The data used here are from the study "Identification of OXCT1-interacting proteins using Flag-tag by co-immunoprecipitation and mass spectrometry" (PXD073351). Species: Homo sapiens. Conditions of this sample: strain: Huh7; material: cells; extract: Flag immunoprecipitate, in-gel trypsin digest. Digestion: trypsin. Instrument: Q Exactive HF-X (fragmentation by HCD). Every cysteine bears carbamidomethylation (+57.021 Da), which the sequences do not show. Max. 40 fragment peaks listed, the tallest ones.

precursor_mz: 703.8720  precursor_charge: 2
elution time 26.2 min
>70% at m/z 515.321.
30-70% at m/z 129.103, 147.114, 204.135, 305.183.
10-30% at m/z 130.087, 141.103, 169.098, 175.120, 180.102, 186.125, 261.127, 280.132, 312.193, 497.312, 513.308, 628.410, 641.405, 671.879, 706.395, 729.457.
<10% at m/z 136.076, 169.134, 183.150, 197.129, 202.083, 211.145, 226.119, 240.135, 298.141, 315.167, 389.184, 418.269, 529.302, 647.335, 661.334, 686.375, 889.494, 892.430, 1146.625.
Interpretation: IM[Oxidation]EKCTLPLTGK
Confidence: strong, 90%
Modifications: oxidation on M2
Precursor error: -1.0 ppm
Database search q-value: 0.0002
Peak labels: y1-H2O 129.103 | y1-NH3 130.087 | y1 147.114 | int. LP-CO 183.150 | y2-H2O 186.125 | b2-CH4SO 197.129 | y2 204.135 | int. LP 211.145 | b2 261.127 | y3 305.183 | int. TLP 312.193 | y4 418.269 | y5-H2O 497.312 | y5 515.321 | y6 628.410 | y11^2 647.335 | precursor-CH4SO^2 671.879 | y7 729.457 | y8 889.494 | b7 892.430 | y10 1146.625